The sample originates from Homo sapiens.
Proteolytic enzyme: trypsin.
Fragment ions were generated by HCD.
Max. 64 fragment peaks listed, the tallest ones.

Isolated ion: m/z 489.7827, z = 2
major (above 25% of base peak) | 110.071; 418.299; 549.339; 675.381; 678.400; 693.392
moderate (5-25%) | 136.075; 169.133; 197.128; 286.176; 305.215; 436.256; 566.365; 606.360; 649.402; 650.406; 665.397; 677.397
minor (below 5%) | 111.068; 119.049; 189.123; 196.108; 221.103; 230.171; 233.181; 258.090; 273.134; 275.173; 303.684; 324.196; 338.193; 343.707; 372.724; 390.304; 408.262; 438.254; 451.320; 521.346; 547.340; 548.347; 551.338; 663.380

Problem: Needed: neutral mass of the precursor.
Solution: Evaluating 2 × (m/z − 1.00728) gives 977.551 Da.

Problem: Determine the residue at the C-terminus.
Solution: A, that is, alanine.

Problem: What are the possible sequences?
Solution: (tmtpro)-LMGSPVA (high)

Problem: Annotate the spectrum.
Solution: y_2 (189.123), y_3 (286.176), b_1 (418.299), b_2 (549.339), b_3 (606.360), b_4 (693.392), b_4-H2O (675.381), a_1 (390.304), a_2 (521.346), a_4 (665.397), tag ion (305.215)

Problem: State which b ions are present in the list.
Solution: b1, b2, b3 and b4.

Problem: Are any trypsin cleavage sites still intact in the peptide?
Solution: It has none.

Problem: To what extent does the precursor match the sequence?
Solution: The calculated m/z is 489.7843, so the error is -3.3 ppm.